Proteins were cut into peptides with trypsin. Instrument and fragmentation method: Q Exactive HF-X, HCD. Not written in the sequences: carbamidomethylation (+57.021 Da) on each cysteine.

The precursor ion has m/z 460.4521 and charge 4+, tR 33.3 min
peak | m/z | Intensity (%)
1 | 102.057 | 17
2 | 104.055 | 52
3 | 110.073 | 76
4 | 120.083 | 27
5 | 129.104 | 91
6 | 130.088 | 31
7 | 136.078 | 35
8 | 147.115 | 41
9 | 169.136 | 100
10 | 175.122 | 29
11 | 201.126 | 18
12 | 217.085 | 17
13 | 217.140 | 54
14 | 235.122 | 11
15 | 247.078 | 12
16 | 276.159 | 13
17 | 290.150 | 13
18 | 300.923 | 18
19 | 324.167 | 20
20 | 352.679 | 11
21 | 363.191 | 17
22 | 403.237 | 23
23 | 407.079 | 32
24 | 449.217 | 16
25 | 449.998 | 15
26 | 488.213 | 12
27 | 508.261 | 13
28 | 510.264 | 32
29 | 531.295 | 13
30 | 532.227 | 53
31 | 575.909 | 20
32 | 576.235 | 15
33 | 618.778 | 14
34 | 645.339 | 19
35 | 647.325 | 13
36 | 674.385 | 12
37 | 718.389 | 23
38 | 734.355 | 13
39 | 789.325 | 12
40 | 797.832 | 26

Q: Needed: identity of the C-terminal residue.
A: The residue is lysine (K).

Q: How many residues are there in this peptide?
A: 15 amino acid residues.

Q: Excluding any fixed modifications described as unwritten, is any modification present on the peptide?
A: No modifications to list.

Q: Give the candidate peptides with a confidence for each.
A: LMDENHSDYSHFSEK 99%

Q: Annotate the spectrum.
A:
102.057  immonium E
104.055  immonium M
110.073  immonium H
120.083  immonium F
129.104  y(1)-18
130.088  y(1)-17
136.078  immonium Y
147.115  y(1)
217.085  SE internal
217.140  a(2)
247.078  MD internal
276.159  y(2)
324.167  y(5)^2+
363.191  y(3)
449.217  y(7)^2+
510.264  y(4)
532.227  y(13)^3+
575.909  y(14)^3+
618.778  y(10)^2+
647.325  y(5)
734.355  y(6)
789.325  y(13)-17^2+
797.832  y(13)^2+

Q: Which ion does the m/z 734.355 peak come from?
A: The annotation at m/z 734.355 is y(6), which stands for the last 6 residues (SHFSEK), charge 1+.

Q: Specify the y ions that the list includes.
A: y1, y2, y3, y4, y5, y6, y7, y10, y13 and y14.

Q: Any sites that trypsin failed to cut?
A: None were missed.